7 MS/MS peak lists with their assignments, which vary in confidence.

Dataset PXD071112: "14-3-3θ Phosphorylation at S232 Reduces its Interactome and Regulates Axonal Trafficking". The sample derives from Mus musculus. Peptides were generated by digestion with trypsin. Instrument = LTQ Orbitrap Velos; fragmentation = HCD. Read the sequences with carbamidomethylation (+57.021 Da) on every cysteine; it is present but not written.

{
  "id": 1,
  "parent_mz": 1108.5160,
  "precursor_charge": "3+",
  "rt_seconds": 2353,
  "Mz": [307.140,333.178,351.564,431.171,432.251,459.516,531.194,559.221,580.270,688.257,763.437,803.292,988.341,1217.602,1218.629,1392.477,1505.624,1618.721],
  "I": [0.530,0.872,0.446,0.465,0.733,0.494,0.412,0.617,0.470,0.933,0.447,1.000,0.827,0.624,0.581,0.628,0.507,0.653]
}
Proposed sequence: M[Oxidation]T[Dehydrated]EAQEDGQSTSELIGQFGVGFYSAFLVADK
Estimated confidence: 25%
Lower-ranked matches: M[Oxidation]TEAQED[Dehydrated]GQSTSELIGQFGVGFYSAFLVADK (5%)
Neutral mass: 3322.526 Da
Identified fragments (top candidate): y3 (333.178); y4 (432.251); y7 (763.437); y11 (1217.602); b5 (559.221); b6 (688.257); b7 (803.292); b14 (1505.624); b15 (1618.721)

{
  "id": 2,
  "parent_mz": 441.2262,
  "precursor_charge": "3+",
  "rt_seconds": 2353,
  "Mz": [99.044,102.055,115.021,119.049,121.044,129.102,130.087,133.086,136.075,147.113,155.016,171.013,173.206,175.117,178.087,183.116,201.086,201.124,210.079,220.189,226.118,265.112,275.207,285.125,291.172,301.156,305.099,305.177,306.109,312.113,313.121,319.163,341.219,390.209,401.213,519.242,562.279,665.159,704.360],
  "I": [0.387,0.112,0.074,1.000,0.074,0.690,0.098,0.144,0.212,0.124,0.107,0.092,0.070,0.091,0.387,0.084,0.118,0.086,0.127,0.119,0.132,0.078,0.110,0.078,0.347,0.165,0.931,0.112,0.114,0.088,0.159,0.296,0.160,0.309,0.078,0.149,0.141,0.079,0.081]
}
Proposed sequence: [Acetyl]-YLAEVAAGDDKK
Estimated confidence: 90%
Lower-ranked matches: n/a
Theoretical neutral mass: 1320.6561 Da; Share of listed intensity explained: 41%; Protein: 14-3-3 protein zeta/delta (Ywhaz, P63101); Position in protein: 128-139; Species: Mus musculus; Neutral mass: 1320.657 Da
Identified fragments: y1 (147.113); y2 (275.207); y5 (562.279); y7 (704.360); b2 (319.163); b3 (390.209); b4 (519.242); y1-H2O (129.102); y1-NH3 (130.087); b2-H2O (301.156); a1 (178.087); a2 (291.172); E immonium (102.055); Y immonium (136.075)

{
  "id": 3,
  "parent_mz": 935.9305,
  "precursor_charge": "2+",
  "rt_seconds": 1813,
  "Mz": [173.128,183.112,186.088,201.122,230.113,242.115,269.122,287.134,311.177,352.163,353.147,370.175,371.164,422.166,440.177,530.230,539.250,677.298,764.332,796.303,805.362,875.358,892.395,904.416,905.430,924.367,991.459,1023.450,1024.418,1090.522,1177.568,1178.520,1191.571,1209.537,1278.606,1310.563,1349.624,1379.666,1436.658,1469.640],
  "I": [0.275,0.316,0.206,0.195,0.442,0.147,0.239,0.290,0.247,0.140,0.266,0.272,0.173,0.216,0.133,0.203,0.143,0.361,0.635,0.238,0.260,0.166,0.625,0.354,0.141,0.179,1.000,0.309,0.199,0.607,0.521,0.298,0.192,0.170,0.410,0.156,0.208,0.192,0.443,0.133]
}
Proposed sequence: SAM[Oxidation]ASLDSEVREECLR selected as M+2
Estimated confidence: 60%
Lower-ranked matches: n/a
Neutral mass: 1869.846 Da (M+2 peak)
Identified fragments: y8 (1090.522); y9 (1177.568); b3-CH4SO (242.115)

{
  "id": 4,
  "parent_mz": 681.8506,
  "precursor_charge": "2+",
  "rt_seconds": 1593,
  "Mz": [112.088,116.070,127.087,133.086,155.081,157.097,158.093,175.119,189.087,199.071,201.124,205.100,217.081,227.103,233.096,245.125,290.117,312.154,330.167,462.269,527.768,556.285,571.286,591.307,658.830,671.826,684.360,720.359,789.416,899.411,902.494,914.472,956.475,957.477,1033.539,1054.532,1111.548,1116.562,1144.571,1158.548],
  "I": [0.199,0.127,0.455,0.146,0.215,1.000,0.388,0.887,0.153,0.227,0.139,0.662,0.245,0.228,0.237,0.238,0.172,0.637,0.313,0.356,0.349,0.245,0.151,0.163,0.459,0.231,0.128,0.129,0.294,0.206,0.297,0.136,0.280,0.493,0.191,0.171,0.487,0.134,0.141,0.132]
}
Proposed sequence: DTLMISRTPEVT
Estimated confidence: 90%
Lower-ranked matches: n/a
Theoretical neutral mass: 1361.6861 Da; Share of listed intensity explained: 27%; Neutral mass: 1361.687 Da
Identified fragments: y7 (789.416); y8 (902.494); y9 (1033.539); b2 (217.081); b3 (330.167); b10 (1144.571); y2-H2O (201.124); y6-H2O (684.360); b2-H2O (199.071); b3-H2O (312.154); b5-H2O (556.285); a2 (189.087); R-NH3 immonium (112.088)

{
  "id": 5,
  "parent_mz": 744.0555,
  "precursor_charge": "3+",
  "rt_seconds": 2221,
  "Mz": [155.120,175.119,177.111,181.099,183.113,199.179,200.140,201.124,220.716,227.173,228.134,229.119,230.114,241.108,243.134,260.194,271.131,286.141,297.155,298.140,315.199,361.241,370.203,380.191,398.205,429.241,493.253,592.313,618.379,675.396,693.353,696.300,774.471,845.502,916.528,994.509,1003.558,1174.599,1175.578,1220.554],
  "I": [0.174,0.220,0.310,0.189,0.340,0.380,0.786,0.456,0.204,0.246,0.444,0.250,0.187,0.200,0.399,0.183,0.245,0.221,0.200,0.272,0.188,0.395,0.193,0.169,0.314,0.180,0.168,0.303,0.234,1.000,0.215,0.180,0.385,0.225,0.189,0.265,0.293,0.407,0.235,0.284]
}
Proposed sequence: DIVMTQTPASVSEPVGGTVTIK
Estimated confidence: 80%
Lower-ranked matches: n/a
Neutral mass: 2229.145 Da
Identified fragments: y2 (260.194); y3 (361.241); y6 (618.379); y7 (675.396); y8 (774.471); b2 (229.119); a2 (201.124)

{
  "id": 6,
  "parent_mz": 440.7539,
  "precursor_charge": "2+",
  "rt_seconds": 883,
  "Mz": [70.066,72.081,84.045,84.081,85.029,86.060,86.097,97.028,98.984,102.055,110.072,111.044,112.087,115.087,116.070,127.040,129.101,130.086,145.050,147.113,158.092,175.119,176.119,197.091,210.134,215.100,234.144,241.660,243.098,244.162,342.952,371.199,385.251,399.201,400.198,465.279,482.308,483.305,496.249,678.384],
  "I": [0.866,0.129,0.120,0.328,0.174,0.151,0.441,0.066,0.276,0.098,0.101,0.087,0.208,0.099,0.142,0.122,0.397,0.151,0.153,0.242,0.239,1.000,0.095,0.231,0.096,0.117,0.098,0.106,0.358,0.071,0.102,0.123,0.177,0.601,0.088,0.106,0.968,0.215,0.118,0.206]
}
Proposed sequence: P[Oxidation]ERPPIR
Estimated confidence: 30%
Lower-ranked matches: n/a
Neutral mass: 879.493 Da
Identified fragments: y1 (175.119); y3 (385.251); y4 (482.308); y4++ (241.660); b2 (243.098); b3 (399.201); b4 (496.249); y1-NH3 (158.092); y4-NH3 (465.279); a1 (86.060); a2 (215.100); a3 (371.199); P immonium (70.066); E-H2O immonium (84.045); L/I immonium (86.097); E immonium (102.055); R-NH3 immonium (112.087)

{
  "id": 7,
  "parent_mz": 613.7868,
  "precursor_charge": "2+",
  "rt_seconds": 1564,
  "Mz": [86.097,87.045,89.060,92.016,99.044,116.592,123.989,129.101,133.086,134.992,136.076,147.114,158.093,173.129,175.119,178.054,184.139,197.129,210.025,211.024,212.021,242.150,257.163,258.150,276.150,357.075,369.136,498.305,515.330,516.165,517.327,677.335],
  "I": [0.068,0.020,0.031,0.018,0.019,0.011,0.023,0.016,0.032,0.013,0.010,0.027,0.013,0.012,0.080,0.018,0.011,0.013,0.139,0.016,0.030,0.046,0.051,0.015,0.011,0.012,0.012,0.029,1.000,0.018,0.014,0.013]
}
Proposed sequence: no reliable match
Neutral mass: 1225.559 Da